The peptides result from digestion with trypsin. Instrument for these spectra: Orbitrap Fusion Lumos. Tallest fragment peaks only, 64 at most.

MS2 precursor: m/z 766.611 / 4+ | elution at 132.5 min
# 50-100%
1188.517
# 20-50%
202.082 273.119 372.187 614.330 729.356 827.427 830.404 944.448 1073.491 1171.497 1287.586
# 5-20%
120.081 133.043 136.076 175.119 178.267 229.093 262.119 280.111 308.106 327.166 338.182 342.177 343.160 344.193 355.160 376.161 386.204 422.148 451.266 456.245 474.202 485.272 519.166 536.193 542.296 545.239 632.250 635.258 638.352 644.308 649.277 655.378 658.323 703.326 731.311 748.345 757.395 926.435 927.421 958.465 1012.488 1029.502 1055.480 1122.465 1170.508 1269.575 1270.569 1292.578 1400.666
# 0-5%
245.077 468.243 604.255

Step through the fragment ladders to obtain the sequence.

A neutral mass of 3062.415 Da follows from the precursor at m/z 766.611 with charge 4+.

y series, read from the C-terminus, beginning at water plus a proton (19.018):
y1 175.119: +156.101 = R
y2 338.182: +163.063 = Y
y3 451.266: +113.084 = L/I
y4 614.330: +163.064 = Y
y5 729.356: +115.026 = D
y6 830.404: +101.048 = T
y7 944.448: +114.044 = N
y8 1073.491: +129.043 = E
y9 1188.517: +115.026 = D
y10 1287.586: +99.069 = V
y11 1400.666: +113.080 = L/I
Beyond the last y ion, up to the whole peptide (MH+): 1662.76 = a gap that this step does not resolve

b ions read from the N-terminal end; the starting point is a proton (1.007):
b2 202.082: +201.075 = perhaps N + S (order unknown)
b3 273.119: +71.037 = A
b4 372.187: +99.068 = V
b5 485.272: +113.085 = L/I
b6 542.296: +57.024 = G
b7 655.378: +113.082 = L/I
b9 827.427: +172.049 = perhaps D + G (order unknown)
b10 958.465: +131.038 = M
b11 1029.502: +71.037 = A

Between the cleavages of b 1029.502 and y 1400.666, by the precursor mass: 634.26 = a gap that this step does not resolve

What the steps support is <gap 201.075>AVLGL<gap 172.049>MA<gap 634.26>LVDENTDYLYR; they leave the rest open. L = Leu or Ile.

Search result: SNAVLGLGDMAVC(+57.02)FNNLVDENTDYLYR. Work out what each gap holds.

201.075 = SN (calculated 201.075)
172.049 = GD (calculated 172.048)
634.26 = VC(+57.02)FNN (calculated 634.253)
Whole peptide: calculated 3062.411 Da, measured 3062.415.

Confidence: confident
Fragment assignments:
175.119 → y1
338.182 → y2
451.266 → y3
614.330 → y4
729.356 → y5
830.404 → y6
944.448 → y7
1073.491 → y8
1188.517 → y9
1287.586 → y10
1400.666 → y11
202.082 → b2
273.119 → b3
372.187 → b4
485.272 → b5
542.296 → b6
655.378 → b7
827.427 → b9
958.465 → b10
1029.502 → b11
926.435 → y7-18
927.421 → y7-17
1055.480 → y8-18
1170.508 → y9-18
1171.497 → y9-17
1269.575 → y10-18
355.160 → b4-17
468.243 → b5-17
638.352 → b7-17
344.193 → a4
229.093 → internal NN
245.077 → internal DE
262.119 → internal FN
280.111 → internal C(+57.02)F-28
308.106 → internal C(+57.02)F
342.177 → internal NNL
343.160 → internal GLGD
376.161 → internal FNN
422.148 → internal C(+57.02)FN
536.193 → internal C(+57.02)FNN
120.081 → F immonium
133.043 → C(cam) immonium
136.076 → Y immonium